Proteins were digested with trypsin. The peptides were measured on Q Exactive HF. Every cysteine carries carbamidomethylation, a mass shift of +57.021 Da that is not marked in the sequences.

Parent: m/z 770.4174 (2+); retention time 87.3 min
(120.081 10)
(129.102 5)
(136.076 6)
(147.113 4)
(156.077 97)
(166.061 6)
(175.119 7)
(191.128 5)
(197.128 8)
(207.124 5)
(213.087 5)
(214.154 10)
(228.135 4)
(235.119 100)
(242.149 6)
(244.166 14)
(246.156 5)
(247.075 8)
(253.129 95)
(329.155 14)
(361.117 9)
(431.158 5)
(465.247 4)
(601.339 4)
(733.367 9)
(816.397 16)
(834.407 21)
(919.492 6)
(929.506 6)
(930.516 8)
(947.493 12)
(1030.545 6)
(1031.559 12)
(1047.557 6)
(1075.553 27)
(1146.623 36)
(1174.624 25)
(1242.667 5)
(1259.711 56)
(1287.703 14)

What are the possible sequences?
RGDYLGATIQVIPH
Estimated probability: 0.99

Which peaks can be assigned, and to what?
  156.08 y1
  253.13 y2
  329.16 b3
  733.37 b7
  834.41 b8
  947.49 b9
  1075.55 b10
  1174.62 b11
  1287.70 b12
  235.12 y2-18
  816.40 b8-18
  465.25 b9-18^2+
  1047.56 a10
  1146.62 a11
  1259.71 a12
  214.15 int(IQ-28)
  228.14 int(QV)
  242.15 int(IQ)
  136.08 Imm-Y

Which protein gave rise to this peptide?
CTP synthase (pyrG, B4EUF6, Proteus mirabilis), residues 105 to 118.

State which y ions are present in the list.
y1 and y2.